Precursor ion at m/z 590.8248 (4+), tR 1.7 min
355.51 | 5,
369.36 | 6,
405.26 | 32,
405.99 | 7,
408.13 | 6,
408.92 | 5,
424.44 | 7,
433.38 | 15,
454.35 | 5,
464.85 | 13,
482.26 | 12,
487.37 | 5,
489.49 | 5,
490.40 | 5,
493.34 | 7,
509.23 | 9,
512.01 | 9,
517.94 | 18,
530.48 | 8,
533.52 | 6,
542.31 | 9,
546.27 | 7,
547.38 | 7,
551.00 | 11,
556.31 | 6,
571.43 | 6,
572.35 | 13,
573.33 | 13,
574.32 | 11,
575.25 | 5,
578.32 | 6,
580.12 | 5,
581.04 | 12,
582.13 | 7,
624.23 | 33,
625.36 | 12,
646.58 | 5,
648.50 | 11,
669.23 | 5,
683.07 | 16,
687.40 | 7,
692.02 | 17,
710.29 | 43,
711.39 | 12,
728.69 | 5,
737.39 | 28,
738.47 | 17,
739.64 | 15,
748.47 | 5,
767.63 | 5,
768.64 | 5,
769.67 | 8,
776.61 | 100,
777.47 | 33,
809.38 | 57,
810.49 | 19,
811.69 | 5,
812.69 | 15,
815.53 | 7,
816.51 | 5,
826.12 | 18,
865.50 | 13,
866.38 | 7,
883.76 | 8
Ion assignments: [(776.61, "y13(2+)"), (809.38, "b7"), (710.29, "b6"), (624.23, "y5"), (405.26, "b7(2+)"), (737.39, "y6"), (810.49, "b7 13C"), (826.12, "y14(2+)"), (738.47, "y6 13C"), (692.02, "b12(2+)"), (683.07, "b12-H2O(2+)"), (433.38, "y7(2+)"), (812.69, "b14(2+)"), (865.50, "y7"), (625.36, "y5 13C"), (711.39, "b6 13C"), (482.26, "b4"), (648.50, "b11(2+)"), (509.23, "y4"), (883.76, "y15(2+)"), (866.38, "y7 13C"), (578.32, "b5-NH3"), (748.47, "b13(2+)")]
Peptide: RPQ[Deamidated]VLDVPYLLSIQLDSFQK
P(correct): 0.90
Formula: C109H174N26O32
Calculated monoisotopic mass: 2359.2787 Da
Mass error: -3.7 ppm
Bonds covered: 10 of 19
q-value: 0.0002
Measured neutral mass: 2359.270 Da
Stretches of unproven order: R1-V4, P8-L11, S17-K20

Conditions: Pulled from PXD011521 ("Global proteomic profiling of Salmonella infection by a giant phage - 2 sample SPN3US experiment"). Protease for the digest: trypsin. Recorded on LTQ Orbitrap Velos. MS2 resolution: low (0.5 m/z tolerance).